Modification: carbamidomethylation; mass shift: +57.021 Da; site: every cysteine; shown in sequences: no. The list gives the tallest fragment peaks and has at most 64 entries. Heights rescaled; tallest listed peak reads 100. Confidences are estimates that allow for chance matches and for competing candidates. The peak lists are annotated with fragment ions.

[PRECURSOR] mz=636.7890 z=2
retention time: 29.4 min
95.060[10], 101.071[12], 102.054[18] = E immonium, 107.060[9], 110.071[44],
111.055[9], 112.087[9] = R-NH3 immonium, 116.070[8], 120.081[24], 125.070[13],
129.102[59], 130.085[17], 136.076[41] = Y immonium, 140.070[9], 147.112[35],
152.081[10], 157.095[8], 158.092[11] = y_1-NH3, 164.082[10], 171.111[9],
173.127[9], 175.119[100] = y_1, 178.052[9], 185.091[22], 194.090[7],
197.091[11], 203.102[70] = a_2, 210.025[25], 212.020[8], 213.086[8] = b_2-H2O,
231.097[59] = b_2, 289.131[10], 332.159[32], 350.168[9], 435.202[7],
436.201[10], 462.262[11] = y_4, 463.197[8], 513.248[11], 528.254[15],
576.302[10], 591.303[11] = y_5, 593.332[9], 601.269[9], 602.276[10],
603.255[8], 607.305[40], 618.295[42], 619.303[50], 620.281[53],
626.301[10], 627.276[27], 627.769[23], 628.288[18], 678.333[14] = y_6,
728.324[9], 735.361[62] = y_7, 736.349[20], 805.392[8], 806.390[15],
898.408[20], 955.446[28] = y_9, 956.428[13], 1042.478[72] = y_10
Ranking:
1) TESGYGSESSLR (99%)
Modifications: none | Molecular formula: C51H81N15O23 | Monoisotopic mass: 1271.5630 Da | Precursor mass error: +0.4 ppm | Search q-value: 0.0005 | Organism: Mus musculus | Residues whose order the peaks leave open: T1-E2, G4-Y5, S9-L11

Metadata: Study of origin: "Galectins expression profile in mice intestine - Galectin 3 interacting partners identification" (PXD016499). The analysed material came from Mus musculus. Protein cleavage by trypsin. Fragmentation type: HCD.